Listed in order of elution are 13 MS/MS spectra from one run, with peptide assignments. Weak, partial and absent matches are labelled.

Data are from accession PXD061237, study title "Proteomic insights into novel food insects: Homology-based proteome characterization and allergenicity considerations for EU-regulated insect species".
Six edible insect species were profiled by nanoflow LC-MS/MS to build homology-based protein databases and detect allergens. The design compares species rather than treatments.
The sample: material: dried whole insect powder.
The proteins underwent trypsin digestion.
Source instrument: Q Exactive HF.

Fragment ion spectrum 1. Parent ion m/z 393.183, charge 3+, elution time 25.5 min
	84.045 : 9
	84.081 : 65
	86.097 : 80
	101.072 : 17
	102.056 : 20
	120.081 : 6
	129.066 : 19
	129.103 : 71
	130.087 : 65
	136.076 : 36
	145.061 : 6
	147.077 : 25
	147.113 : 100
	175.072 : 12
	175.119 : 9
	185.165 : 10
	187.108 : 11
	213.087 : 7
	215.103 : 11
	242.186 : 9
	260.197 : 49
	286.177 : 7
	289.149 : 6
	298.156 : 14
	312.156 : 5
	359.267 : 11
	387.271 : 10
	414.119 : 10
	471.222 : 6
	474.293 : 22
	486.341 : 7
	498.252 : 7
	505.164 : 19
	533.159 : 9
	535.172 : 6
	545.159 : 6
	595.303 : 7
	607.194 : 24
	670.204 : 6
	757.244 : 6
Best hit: SSGTSYPDVLK with an aluminium ion in place of three protons (+23.958 Da) (unlocalised)
Conf.: 90%
Could also be: none
Protein: Serine protease 1 (PRSS1, P00760)
Neutral mass: 1176.527 Da
Interpreted peaks:
	84.045 : 9 ?
	84.081 : 65 immonium K-NH3
	86.097 : 80 immonium L/I
	101.072 : 17 ?
	102.056 : 20 ?
	120.081 : 6 ?
	129.066 : 19 ?
	129.103 : 71 y1-H2O
	130.087 : 65 y1-NH3
	136.076 : 36 immonium Y
	145.061 : 6 int SG
	147.077 : 25 a2
	147.113 : 100 y1
	175.072 : 12 b2
	175.119 : 9 ?
	185.165 : 10 ?
	187.108 : 11 ?
	213.087 : 7 ?
	215.103 : 11 ?
	242.186 : 9 y2-H2O
	260.197 : 49 y2
	286.177 : 7 ?
	289.149 : 6 y5-H2O^2
	298.156 : 14 y5^2
	312.156 : 5 ?
	359.267 : 11 y3
	387.271 : 10 ?
	414.119 : 10 ?
	471.222 : 6 ?
	474.293 : 22 ?
	486.341 : 7 ?
	498.252 : 7 y4
	505.164 : 19 ?
	533.159 : 9 ?
	535.172 : 6 ?
	545.159 : 6 ?
	595.303 : 7 y5
	607.194 : 24 ?
	670.204 : 6 ?
	757.244 : 6 ?

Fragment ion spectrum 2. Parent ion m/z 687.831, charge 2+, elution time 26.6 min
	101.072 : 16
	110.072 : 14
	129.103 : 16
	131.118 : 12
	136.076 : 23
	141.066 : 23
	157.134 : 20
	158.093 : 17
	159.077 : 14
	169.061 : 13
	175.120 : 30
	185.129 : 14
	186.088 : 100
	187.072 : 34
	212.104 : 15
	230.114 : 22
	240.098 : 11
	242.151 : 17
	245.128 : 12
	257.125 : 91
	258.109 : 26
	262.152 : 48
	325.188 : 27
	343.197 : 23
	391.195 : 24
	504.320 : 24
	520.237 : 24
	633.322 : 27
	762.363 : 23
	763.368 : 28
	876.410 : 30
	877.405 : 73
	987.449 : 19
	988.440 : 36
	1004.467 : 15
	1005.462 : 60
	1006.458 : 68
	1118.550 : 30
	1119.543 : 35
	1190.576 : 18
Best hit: ANALQN(+0.98)ELEESR
Conf.: 85%
Could also be: ANALQ(+0.98)NELEESR, probability 10%
Modified residues: deamidation on N6
Chemical formula: C55H91N17O24
Matched intensity: 43%
Bonds covered: 8 of 11
Neutral mass: 1373.647 Da
Stretches of unproven order: A1-N2, L4-N6
Interpreted peaks, assuming the first:
	101.072 : 16 immonium Q
	110.072 : 14 ?
	129.103 : 16 ?
	131.118 : 12 ?
	136.076 : 23 ?
	141.066 : 23 ?
	157.134 : 20 int AL-CO
	158.093 : 17 a2
	159.077 : 14 ?
	169.061 : 13 b2-NH3
	175.120 : 30 y1
	185.129 : 14 int AL
	186.088 : 100 b2
	187.072 : 34 ?
	212.104 : 15 ?
	230.114 : 22 ?
	240.098 : 11 b3-NH3
	242.151 : 17 int LQ
	245.128 : 12 y2-NH3
	257.125 : 91 b3
	258.109 : 26 ?
	262.152 : 48 y2
	325.188 : 27 ?
	343.197 : 23 ?
	391.195 : 24 y3
	504.320 : 24 ?
	520.237 : 24 y4
	633.322 : 27 y5
	762.363 : 23 y6
	763.368 : 28 ?
	876.410 : 30 ?
	877.405 : 73 ?
	987.449 : 19 y8-H2O
	988.440 : 36 ?
	1004.467 : 15 ?
	1005.462 : 60 ?
	1006.458 : 68 ?
	1118.550 : 30 ?
	1119.543 : 35 ?
	1190.576 : 18 ?

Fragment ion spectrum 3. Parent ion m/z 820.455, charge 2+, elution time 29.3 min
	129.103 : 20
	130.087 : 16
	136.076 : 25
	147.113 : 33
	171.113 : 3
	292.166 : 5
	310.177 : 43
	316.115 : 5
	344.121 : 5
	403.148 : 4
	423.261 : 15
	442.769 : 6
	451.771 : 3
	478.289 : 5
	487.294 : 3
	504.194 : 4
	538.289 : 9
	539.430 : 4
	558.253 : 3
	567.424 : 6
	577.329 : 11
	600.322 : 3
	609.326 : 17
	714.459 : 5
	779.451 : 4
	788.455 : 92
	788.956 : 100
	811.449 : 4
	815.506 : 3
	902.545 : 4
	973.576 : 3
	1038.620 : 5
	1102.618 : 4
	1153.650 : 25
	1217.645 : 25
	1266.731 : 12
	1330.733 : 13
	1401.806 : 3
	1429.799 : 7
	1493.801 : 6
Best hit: VAK(+42.05)LLM(+15.99)TSAEDLYK
Conf.: 85%
Could also be: something else, probability 15%
Modified residues: trimethylation on K3 and oxidation on M6
Chemical formula: C74H126N16O23S
Matched intensity: 95%
Bonds covered: 10 of 13
Protein: Myosin heavy chain isoform L (Mhc, A0A1B1NJ80)
Neutral mass: 1638.895 Da
Stretches of unproven order: V1-A2, K3-L5
Interpreted peaks:
	129.103 : 20 y1-H2O
	130.087 : 16 y1-NH3
	136.076 : 25 immonium Y
	147.113 : 33 y1
	171.113 : 3 b2
	292.166 : 5 y2-H2O
	310.177 : 43 y2
	316.115 : 5 int AED
	344.121 : 5 ?
	403.148 : 4 int SAED
	423.261 : 15 y3
	442.769 : 6 b8-H2O^2
	451.771 : 3 b8^2
	478.289 : 5 b9-H2O^2
	487.294 : 3 b9^2
	504.194 : 4 ?
	538.289 : 9 y4
	539.430 : 4 a5
	558.253 : 3 ?
	567.424 : 6 b5
	577.329 : 11 ?
	600.322 : 3 b11-H2O^2
	609.326 : 17 b11^2
	714.459 : 5 b6
	779.451 : 4 ?
	788.455 : 92 p-CH4SO^2
	788.956 : 100 p-CH4SO^2 iso1
	811.449 : 4 p-H2O^2
	815.506 : 3 b7
	902.545 : 4 b8
	973.576 : 3 b9
	1038.620 : 5 b10-CH4SO
	1102.618 : 4 b10
	1153.650 : 25 b11-CH4SO
	1217.645 : 25 b11
	1266.731 : 12 b12-CH4SO
	1330.733 : 13 b12
	1401.806 : 3 ?
	1429.799 : 7 b13-CH4SO
	1493.801 : 6 b13

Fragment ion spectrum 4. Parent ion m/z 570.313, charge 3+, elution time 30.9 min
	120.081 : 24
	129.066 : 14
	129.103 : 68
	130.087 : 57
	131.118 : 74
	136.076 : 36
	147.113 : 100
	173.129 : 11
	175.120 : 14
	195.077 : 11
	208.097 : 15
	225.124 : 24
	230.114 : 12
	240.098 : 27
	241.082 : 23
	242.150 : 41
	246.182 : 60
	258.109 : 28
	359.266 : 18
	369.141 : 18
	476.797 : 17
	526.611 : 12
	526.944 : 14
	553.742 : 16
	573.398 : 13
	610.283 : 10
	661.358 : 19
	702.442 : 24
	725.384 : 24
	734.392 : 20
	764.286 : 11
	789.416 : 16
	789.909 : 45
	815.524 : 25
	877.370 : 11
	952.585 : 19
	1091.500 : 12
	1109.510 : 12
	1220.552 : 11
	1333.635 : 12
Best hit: (+57.02)-ITEQEEHIEALLVK
Conf.: 30%
Could also be: ITEQEEH(+57.02)IEALLVK, probability 5%; something else, probability 65%
Neutral mass: 1707.917 Da
Interpreted peaks, assuming the first:
	120.081 : 24 ?
	129.066 : 14 ?
	129.103 : 68 y1-H2O
	130.087 : 57 y1-NH3
	131.118 : 74 ?
	136.076 : 36 ?
	147.113 : 100 y1
	173.129 : 11 ?
	175.120 : 14 ?
	195.077 : 11 ?
	208.097 : 15 ?
	225.124 : 24 ?
	230.114 : 12 ?
	240.098 : 27 ?
	241.082 : 23 ?
	242.150 : 41 ?
	246.182 : 60 y2
	258.109 : 28 ?
	359.266 : 18 y3
	369.141 : 18 ?
	476.797 : 17 ?
	526.611 : 12 ?
	526.944 : 14 ?
	553.742 : 16 ?
	573.398 : 13 ?
	610.283 : 10 b10-H2O^2
	661.358 : 19 ?
	702.442 : 24 ?
	725.384 : 24 ?
	734.392 : 20 ?
	764.286 : 11 ?
	789.416 : 16 ?
	789.909 : 45 ?
	815.524 : 25 ?
	877.370 : 11 ?
	952.585 : 19 ?
	1091.500 : 12 ?
	1109.510 : 12 ?
	1220.552 : 11 b10-NH3
	1333.635 : 12 b11-NH3

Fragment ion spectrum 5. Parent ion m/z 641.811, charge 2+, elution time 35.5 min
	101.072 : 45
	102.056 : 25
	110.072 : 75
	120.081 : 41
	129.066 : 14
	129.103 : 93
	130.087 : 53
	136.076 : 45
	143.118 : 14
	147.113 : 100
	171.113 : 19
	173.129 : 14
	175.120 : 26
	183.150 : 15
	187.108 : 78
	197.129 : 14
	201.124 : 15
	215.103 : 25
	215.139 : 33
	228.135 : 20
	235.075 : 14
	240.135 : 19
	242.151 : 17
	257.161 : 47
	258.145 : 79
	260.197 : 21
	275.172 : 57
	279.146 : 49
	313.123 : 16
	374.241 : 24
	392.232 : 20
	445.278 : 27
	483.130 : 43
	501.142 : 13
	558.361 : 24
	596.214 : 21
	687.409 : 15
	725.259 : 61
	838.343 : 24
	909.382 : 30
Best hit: DVEDLELAVQK, carrying an aluminium ion in place of three protons (+23.958 Da) at an undetermined site
Conf.: 90%
Could also be: none
Protein: Myosin heavy chain isoform L (Mhc, A0A1B1NJ80)
Neutral mass: 1281.607 Da
Interpreted peaks:
	101.072 : 45 immonium Q
	102.056 : 25 immonium E
	110.072 : 75 ?
	120.081 : 41 ?
	129.066 : 14 ?
	129.103 : 93 y1-H2O
	130.087 : 53 y1-NH3
	136.076 : 45 ?
	143.118 : 14 int AV-CO
	147.113 : 100 y1
	171.113 : 19 int AV
	173.129 : 14 ?
	175.120 : 26 ?
	183.150 : 15 ?
	187.108 : 78 a2
	197.129 : 14 ?
	201.124 : 15 ?
	215.103 : 25 b2
	215.139 : 33 ?
	228.135 : 20 int VQ
	235.075 : 14 ?
	240.135 : 19 ?
	242.151 : 17 ?
	257.161 : 47 y2-H2O
	258.145 : 79 y2-NH3
	260.197 : 21 ?
	275.172 : 57 y2
	279.146 : 49 ?
	313.123 : 16 ?
	374.241 : 24 y3
	392.232 : 20 y7-NH3^2
	445.278 : 27 y4
	483.130 : 43 b4
	501.142 : 13 ?
	558.361 : 24 y5
	596.214 : 21 b5
	687.409 : 15 y6
	725.259 : 61 b6
	838.343 : 24 b7
	909.382 : 30 b8

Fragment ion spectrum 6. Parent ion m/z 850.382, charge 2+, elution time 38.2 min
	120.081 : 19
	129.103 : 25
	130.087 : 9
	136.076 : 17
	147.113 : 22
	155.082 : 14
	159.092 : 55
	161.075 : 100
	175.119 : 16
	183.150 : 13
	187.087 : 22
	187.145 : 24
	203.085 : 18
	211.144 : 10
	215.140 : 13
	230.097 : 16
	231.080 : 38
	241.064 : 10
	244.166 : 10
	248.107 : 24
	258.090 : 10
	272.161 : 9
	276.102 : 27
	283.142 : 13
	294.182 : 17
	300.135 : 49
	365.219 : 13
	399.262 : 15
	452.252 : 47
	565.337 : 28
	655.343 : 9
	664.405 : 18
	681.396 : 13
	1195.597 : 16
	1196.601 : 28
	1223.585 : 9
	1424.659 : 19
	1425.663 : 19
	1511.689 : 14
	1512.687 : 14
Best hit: (+57.02)-MSGGSDDDDVVISAFK
Conf.: 75%
Could also be: M(+57.02)SGGSDDDDVVISAFK, probability 10%
Protein: Myosin regulatory light chain (A0A9E7YWL6)
Neutral mass: 1698.749 Da
Interpreted peaks, assuming the first:
	120.081 : 19 immonium F
	129.103 : 25 y1-H2O
	130.087 : 9 y1-NH3
	136.076 : 17 ?
	147.113 : 22 y1
	155.082 : 14 ?
	159.092 : 55 ?
	161.075 : 100 a1
	175.119 : 16 ?
	183.150 : 13 ?
	187.087 : 22 ?
	187.145 : 24 ?
	203.085 : 18 ?
	211.144 : 10 ?
	215.140 : 13 ?
	230.097 : 16 ?
	231.080 : 38 ?
	241.064 : 10 ?
	244.166 : 10 ?
	248.107 : 24 a2
	258.090 : 10 b2-H2O
	272.161 : 9 int ISA
	276.102 : 27 b2
	283.142 : 13 ?
	294.182 : 17 y2
	300.135 : 49 ?
	365.219 : 13 y3
	399.262 : 15 int VVIS
	452.252 : 47 y4
	565.337 : 28 y5
	655.343 : 9 ?
	664.405 : 18 y6
	681.396 : 13 ?
	1195.597 : 16 ?
	1196.601 : 28 ?
	1223.585 : 9 y11
	1424.659 : 19 y14
	1425.663 : 19 y14 iso1
	1511.689 : 14 y15
	1512.687 : 14 y15 iso1

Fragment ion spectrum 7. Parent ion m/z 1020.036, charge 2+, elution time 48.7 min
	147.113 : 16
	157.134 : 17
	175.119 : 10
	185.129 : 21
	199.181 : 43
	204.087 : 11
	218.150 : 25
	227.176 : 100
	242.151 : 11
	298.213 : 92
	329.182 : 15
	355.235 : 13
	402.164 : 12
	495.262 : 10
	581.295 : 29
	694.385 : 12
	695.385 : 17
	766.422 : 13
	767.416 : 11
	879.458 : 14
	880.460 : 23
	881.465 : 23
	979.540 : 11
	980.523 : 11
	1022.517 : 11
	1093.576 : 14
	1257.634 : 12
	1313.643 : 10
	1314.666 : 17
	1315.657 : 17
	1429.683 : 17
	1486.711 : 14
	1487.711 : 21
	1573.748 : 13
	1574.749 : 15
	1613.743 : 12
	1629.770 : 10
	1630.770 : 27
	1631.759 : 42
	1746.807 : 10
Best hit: LLALGSGNGYN(+0.98)VNALSFEAK
Conf.: 70%
Could also be: LLALGSGN(+0.98)GYNVNALSFEAK, probability 10%; LLALGSGNGYNVNALSFEAK via the M+1 peak, probability 10%
Protein: Vitellogenin B (A0A4Y5R7W2)
Neutral mass: 2038.057 Da
Interpreted peaks, assuming the first:
	147.113 : 16 y1
	157.134 : 17 int LA-CO
	175.119 : 10 ?
	185.129 : 21 int LA
	199.181 : 43 a2
	204.087 : 11 ?
	218.150 : 25 y2
	227.176 : 100 b2
	242.151 : 11 int ALG
	298.213 : 92 b3
	329.182 : 15 y3-H2O
	355.235 : 13 int LALG
	402.164 : 12 ?
	495.262 : 10 ?
	581.295 : 29 y5
	694.385 : 12 y6
	695.385 : 17 ?
	766.422 : 13 ?
	767.416 : 11 ?
	879.458 : 14 y8
	880.460 : 23 ?
	881.465 : 23 ?
	979.540 : 11 ?
	980.523 : 11 ?
	1022.517 : 11 ?
	1093.576 : 14 ?
	1257.634 : 12 ?
	1313.643 : 10 y12
	1314.666 : 17 ?
	1315.657 : 17 ?
	1429.683 : 17 ?
	1486.711 : 14 ?
	1487.711 : 21 ?
	1573.748 : 13 ?
	1574.749 : 15 ?
	1613.743 : 12 ?
	1629.770 : 10 ?
	1630.770 : 27 ?
	1631.759 : 42 ?
	1746.807 : 10 ?

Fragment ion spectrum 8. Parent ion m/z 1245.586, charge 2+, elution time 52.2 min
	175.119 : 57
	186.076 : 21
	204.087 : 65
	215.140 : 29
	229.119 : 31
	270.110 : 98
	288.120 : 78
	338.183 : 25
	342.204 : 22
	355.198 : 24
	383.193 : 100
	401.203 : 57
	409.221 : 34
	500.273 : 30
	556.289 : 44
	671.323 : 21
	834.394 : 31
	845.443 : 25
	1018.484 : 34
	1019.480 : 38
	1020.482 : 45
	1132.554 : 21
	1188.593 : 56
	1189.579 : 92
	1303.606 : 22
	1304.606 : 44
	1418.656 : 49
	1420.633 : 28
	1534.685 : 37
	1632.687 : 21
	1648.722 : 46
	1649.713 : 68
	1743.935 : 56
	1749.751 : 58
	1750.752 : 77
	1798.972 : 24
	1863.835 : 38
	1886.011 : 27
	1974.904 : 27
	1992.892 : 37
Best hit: DATIVELTNDNDGLGQYN(+0.98)FAYR
Conf.: 99%
Could also be: none
Modified residues: deamidation on N18
Chemical formula: C108H160N28O40
Matched intensity: 50%
Bonds covered: 13 of 21
Neutral mass: 2489.157 Da
Stretches of unproven order: D1-T3, E6-D10, L14-Q16
Interpreted peaks:
	175.119 : 57 y1
	186.076 : 21 ?
	204.087 : 65 ?
	215.140 : 29 int TI
	229.119 : 31 int VE
	270.110 : 98 b3-H2O
	288.120 : 78 b3
	338.183 : 25 y2
	342.204 : 22 int IVE
	355.198 : 24 ?
	383.193 : 100 b4-H2O
	401.203 : 57 b4
	409.221 : 34 y3
	500.273 : 30 b5
	556.289 : 44 y4
	671.323 : 21 y5
	834.394 : 31 y6
	845.443 : 25 ?
	1018.484 : 34 ?
	1019.480 : 38 ?
	1020.482 : 45 ?
	1132.554 : 21 y9
	1188.593 : 56 ?
	1189.579 : 92 y10
	1303.606 : 22 ?
	1304.606 : 44 y11
	1418.656 : 49 y12
	1420.633 : 28 ?
	1534.685 : 37 ?
	1632.687 : 21 ?
	1648.722 : 46 ?
	1649.713 : 68 ?
	1743.935 : 56 ?
	1749.751 : 58 ?
	1750.752 : 77 ?
	1798.972 : 24 ?
	1863.835 : 38 ?
	1886.011 : 27 ?
	1974.904 : 27 ?
	1992.892 : 37 ?

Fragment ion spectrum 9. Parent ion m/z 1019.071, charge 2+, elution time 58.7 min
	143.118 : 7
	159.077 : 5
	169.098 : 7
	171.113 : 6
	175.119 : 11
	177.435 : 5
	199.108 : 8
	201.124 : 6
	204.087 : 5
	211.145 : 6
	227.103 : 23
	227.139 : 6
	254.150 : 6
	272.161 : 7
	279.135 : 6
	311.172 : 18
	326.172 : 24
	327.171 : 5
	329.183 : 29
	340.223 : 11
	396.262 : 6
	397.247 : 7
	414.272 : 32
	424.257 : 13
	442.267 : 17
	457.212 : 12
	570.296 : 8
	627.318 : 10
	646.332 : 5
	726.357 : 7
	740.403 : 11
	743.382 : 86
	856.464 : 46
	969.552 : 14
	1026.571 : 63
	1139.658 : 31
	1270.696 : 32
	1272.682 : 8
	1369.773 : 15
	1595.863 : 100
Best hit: TGLGLPEVMLGLLPGGGGTQR(+14.02)
Conf.: 25%
Could also be: something else, probability 75%
Neutral mass: 2036.127 Da
Interpreted peaks:
	143.118 : 7 int GL-CO
	159.077 : 5 b2
	169.098 : 7 ?
	171.113 : 6 int GL
	175.119 : 11 ?
	177.435 : 5 ?
	199.108 : 8 int PE-CO
	201.124 : 6 ?
	204.087 : 5 ?
	211.145 : 6 int LP
	227.103 : 23 int PE
	227.139 : 6 ?
	254.150 : 6 b3-H2O
	272.161 : 7 b3
	279.135 : 6 ?
	311.172 : 18 b4-H2O
	326.172 : 24 int PEV
	327.171 : 5 ?
	329.183 : 29 b4
	340.223 : 11 ?
	396.262 : 6 ?
	397.247 : 7 ?
	414.272 : 32 a5
	424.257 : 13 b5-H2O
	442.267 : 17 b5
	457.212 : 12 int PEVM
	570.296 : 8 int PEVML
	627.318 : 10 int PEVMLG
	646.332 : 5 y7
	726.357 : 7 y8-NH3
	740.403 : 11 ?
	743.382 : 86 y8
	856.464 : 46 y9
	969.552 : 14 y10
	1026.571 : 63 y11
	1139.658 : 31 y12
	1270.696 : 32 y13
	1272.682 : 8 ?
	1369.773 : 15 y14
	1595.863 : 100 y16

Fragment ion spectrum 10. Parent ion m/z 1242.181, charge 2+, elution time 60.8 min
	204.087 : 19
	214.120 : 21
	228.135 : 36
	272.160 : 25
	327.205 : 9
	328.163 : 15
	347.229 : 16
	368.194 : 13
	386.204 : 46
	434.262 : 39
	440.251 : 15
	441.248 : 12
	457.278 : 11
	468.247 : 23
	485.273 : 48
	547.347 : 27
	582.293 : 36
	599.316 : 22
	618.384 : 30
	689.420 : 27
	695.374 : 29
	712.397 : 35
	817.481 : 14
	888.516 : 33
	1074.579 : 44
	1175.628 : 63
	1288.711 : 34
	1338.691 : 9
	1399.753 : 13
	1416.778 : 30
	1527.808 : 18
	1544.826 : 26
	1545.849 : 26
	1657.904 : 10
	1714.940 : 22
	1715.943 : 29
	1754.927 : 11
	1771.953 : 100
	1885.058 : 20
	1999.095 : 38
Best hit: SALNVNIGGLQQLTGEAQAALSSIK
Conf.: 99%
Could also be: none
Modified residues: none
Chemical formula: C106H183N31O37
Matched intensity: 94%
Bonds covered: 19 of 24
Protein: Vitellogenin B (A0A4Y5R7W2)
Neutral mass: 2482.347 Da
Stretches of unproven order: S1-L3, G15-E16, S23-K25
Interpreted peaks:
	204.087 : 19 ?
	214.120 : 21 int NV
	228.135 : 36 int LN
	272.160 : 25 b3
	327.205 : 9 int LNV
	328.163 : 15 int NVN
	347.229 : 16 y3
	368.194 : 13 b4-H2O
	386.204 : 46 b4
	434.262 : 39 y4
	440.251 : 15 ?
	441.248 : 12 int LNVN
	457.278 : 11 a5
	468.247 : 23 b5-NH3
	485.273 : 48 b5
	547.347 : 27 y5
	582.293 : 36 b6-NH3
	599.316 : 22 b6
	618.384 : 30 y6
	689.420 : 27 y7
	695.374 : 29 b7-NH3
	712.397 : 35 b7
	817.481 : 14 y8
	888.516 : 33 y9
	1074.579 : 44 y11
	1175.628 : 63 y12
	1288.711 : 34 y13
	1338.691 : 9 ?
	1399.753 : 13 y14-NH3
	1416.778 : 30 y14
	1527.808 : 18 y15-NH3
	1544.826 : 26 y15
	1545.849 : 26 ?
	1657.904 : 10 y16
	1714.940 : 22 y17
	1715.943 : 29 y17 iso1
	1754.927 : 11 y18-NH3
	1771.953 : 100 y18
	1885.058 : 20 y19
	1999.095 : 38 y20

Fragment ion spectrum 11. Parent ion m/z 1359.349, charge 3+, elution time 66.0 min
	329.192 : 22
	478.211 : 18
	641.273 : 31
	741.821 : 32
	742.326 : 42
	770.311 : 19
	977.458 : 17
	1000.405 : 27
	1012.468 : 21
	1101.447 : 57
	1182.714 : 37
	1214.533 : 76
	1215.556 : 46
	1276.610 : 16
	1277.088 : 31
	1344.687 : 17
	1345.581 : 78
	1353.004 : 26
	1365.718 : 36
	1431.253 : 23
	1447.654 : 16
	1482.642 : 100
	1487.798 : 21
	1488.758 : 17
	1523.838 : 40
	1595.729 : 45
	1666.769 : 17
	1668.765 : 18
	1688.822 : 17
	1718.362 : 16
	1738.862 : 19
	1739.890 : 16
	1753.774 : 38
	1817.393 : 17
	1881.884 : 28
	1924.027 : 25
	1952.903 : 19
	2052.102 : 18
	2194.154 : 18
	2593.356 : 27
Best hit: SIIQSAVTLLRPEDSELAQAAQSAIHMLTTEEYGMDR via the M+1 peak
Conf.: 90%
Could also be: none
Modified residues: none
Chemical formula: C173H284N48O61S2
Matched intensity: 82%
Bonds covered: 20 of 36
Protein: Vitellogenin A (VgA, A0A1L5LBJ0)
Neutral mass: 4075.025 Da (M+1 peak)
Stretches of unproven order: S1-Q4, S5-V7, T8-R11, P12-D14, S15-E16, L17-A18, T30-E31, G34-R37
Interpreted peaks:
	329.192 : 22 ?
	478.211 : 18 y4
	641.273 : 31 y5
	741.821 : 32 y12^2
	742.326 : 42 y12^2 iso1
	770.311 : 19 y6
	977.458 : 17 ?
	1000.405 : 27 y8
	1012.468 : 21 y18^2
	1101.447 : 57 y9
	1182.714 : 37 b11
	1214.533 : 76 y10
	1215.556 : 46 ?
	1276.610 : 16 y23^2
	1277.088 : 31 ?
	1344.687 : 17 ?
	1345.581 : 78 y11
	1353.004 : 26 p-H2O^3
	1365.718 : 36 b26^2
	1431.253 : 23 b27^2
	1447.654 : 16 ?
	1482.642 : 100 y12
	1487.798 : 21 b28^2
	1488.758 : 17 ?
	1523.838 : 40 b14
	1595.729 : 45 y13
	1666.769 : 17 y14
	1668.765 : 18 ?
	1688.822 : 17 y30^2
	1718.362 : 16 ?
	1738.862 : 19 ?
	1739.890 : 16 b16
	1753.774 : 38 y15
	1817.393 : 17 y33^2
	1881.884 : 28 y16
	1924.027 : 25 b18
	1952.903 : 19 y17
	2052.102 : 18 b19
	2194.154 : 18 b21
	2593.356 : 27 b25

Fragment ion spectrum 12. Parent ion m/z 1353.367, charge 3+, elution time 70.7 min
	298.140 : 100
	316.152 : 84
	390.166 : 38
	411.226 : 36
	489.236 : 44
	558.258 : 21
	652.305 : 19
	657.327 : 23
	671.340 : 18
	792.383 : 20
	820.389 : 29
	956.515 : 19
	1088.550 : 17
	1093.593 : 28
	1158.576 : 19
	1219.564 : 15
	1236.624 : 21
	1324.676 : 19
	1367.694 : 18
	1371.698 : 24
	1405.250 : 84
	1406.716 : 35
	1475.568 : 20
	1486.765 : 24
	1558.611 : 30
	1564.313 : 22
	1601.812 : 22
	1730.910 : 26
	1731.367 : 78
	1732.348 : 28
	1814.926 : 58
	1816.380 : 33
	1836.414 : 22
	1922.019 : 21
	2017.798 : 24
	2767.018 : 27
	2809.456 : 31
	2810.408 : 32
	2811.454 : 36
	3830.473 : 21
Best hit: DVTLPAPYEVYPQLFVNAEVIQQAYDAYLRGEVGTK via the M+1 peak
Conf.: 60%
Could also be: something else, probability 40%
Neutral mass: 4057.079 Da (M+1 peak)
Interpreted peaks:
	298.140 : 100 b3-H2O
	316.152 : 84 b3
	390.166 : 38 int PYE
	411.226 : 36 b4-H2O
	489.236 : 44 int PYEV
	558.258 : 21 int PAPYE
	652.305 : 19 ?
	657.327 : 23 int PAPYEV
	671.340 : 18 ?
	792.383 : 20 ?
	820.389 : 29 ?
	956.515 : 19 ?
	1088.550 : 17 ?
	1093.593 : 28 y10
	1158.576 : 19 ?
	1219.564 : 15 ?
	1236.624 : 21 ?
	1324.676 : 19 ?
	1367.694 : 18 ?
	1371.698 : 24 y12
	1405.250 : 84 y25^2
	1406.716 : 35 ?
	1475.568 : 20 ?
	1486.765 : 24 y26^2
	1558.611 : 30 ?
	1564.313 : 22 ?
	1601.812 : 22 ?
	1730.910 : 26 ?
	1731.367 : 78 ?
	1732.348 : 28 ?
	1814.926 : 58 y32^2
	1816.380 : 33 ?
	1836.414 : 22 ?
	1922.019 : 21 ?
	2017.798 : 24 ?
	2767.018 : 27 ?
	2809.456 : 31 y25
	2810.408 : 32 ?
	2811.454 : 36 ?
	3830.473 : 21 ?

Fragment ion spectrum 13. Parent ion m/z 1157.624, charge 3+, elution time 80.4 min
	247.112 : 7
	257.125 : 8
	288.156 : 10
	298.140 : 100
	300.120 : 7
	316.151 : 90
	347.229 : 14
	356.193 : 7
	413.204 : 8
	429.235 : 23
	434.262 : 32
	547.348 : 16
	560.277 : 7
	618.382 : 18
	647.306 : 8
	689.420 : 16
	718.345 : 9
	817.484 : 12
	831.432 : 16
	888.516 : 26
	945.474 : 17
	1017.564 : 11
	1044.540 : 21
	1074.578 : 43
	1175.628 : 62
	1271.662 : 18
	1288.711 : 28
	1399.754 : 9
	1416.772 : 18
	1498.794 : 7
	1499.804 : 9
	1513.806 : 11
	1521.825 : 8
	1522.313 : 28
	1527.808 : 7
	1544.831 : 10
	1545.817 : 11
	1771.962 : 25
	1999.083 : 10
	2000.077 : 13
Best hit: DSIIPN(+0.98)SLFSALNVNIGGLQQLTGEAQAALSSIK
Conf.: 35%
Could also be: DSIIPNSLFSALN(+0.98)VNIGGLQQLTGEAQAALSSIK, probability 25%; DSIIPNSLFSALNVN(+0.98)IGGLQQLTGEAQAALSSIK, probability 20%; DSIIPNSLFSALNVNIGGLQQLTGEAQAALSSIK via the M+1 peak, probability 15%
Protein: Vitellogenin B (A0A4Y5R7W2)
Neutral mass: 3469.850 Da
Interpreted peaks, assuming the first:
	247.112 : 7 ?
	257.125 : 8 int QQ
	288.156 : 10 a3
	298.140 : 100 b3-H2O
	300.120 : 7 int PN(+0.98)S
	316.151 : 90 b3
	347.229 : 14 y3
	356.193 : 7 int GGLQ
	413.204 : 8 int IPN(+0.98)S
	429.235 : 23 b4
	434.262 : 32 y4
	547.348 : 16 y5
	560.277 : 7 ?
	618.382 : 18 y6
	647.306 : 8 int PN(+0.98)SLFS
	689.420 : 16 y7
	718.345 : 9 ?
	817.484 : 12 y8
	831.432 : 16 ?
	888.516 : 26 y9
	945.474 : 17 ?
	1017.564 : 11 y10
	1044.540 : 21 ?
	1074.578 : 43 y11
	1175.628 : 62 y12
	1271.662 : 18 ?
	1288.711 : 28 y13
	1399.754 : 9 y14-NH3
	1416.772 : 18 y14
	1498.794 : 7 ?
	1499.804 : 9 ?
	1513.806 : 11 ?
	1521.825 : 8 y30^2
	1522.313 : 28 ?
	1527.808 : 7 y15-NH3
	1544.831 : 10 y15
	1545.817 : 11 ?
	1771.962 : 25 y18
	1999.083 : 10 y20
	2000.077 : 13 y20 iso1